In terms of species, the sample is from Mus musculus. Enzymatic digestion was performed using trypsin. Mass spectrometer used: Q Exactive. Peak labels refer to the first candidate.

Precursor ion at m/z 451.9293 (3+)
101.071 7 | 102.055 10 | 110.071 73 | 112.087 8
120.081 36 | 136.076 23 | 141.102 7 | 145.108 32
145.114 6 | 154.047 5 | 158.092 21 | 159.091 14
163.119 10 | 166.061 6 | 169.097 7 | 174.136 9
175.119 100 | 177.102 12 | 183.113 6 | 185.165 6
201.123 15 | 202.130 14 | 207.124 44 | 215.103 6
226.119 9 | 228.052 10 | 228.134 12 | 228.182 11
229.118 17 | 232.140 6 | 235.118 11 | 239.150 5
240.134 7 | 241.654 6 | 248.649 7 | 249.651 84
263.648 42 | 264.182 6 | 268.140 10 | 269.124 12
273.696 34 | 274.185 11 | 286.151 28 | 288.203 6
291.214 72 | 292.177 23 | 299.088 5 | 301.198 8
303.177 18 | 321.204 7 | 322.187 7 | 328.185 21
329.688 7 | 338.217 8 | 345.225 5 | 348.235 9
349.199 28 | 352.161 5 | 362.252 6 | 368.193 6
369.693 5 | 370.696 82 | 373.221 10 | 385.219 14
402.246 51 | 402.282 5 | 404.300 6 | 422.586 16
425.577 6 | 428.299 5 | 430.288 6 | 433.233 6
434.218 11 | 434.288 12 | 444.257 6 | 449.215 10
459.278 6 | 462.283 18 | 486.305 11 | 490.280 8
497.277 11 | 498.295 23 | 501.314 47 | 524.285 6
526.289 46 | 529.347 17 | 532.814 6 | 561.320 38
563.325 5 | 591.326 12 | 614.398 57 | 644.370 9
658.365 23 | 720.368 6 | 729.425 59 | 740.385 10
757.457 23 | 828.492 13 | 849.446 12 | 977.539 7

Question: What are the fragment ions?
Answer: {"y1": 175.119, "y2": 303.177, "y3": 402.246, "y4": 501.314, "y5": 614.398, "y6": 729.425, "y7": 828.492, "b1": 292.177, "b3": 526.289, "b3 2+": 263.648, "b5": 740.385, "b5 2+": 370.696, "y1-NH3": 158.092, "y2-NH3": 286.151, "y3-NH3": 385.219, "a1": 264.182, "a3": 498.295, "internal-DL-CO": 201.123, "internal-PH-CO": 207.124, "internal-VD": 215.103, "internal-VQ": 228.134, "internal-DL": 229.118, "internal-PH": 235.118, "internal-VDL": 328.185, "internal-HVD": 352.161, "internal-PHVD": 449.215, "imm. Q": 101.071, "imm. H": 110.071, "imm. R-NH3": 112.087, "imm. F": 120.081, "intact tag": 145.108}

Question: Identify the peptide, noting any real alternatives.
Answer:
1. (+144.10)-FPHVDLVVQR - 0.99

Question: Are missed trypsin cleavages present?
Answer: Missed sites: 0.

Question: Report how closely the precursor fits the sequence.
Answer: The theoretical value, m/z 451.9302, yields a relative error of -1.9 ppm.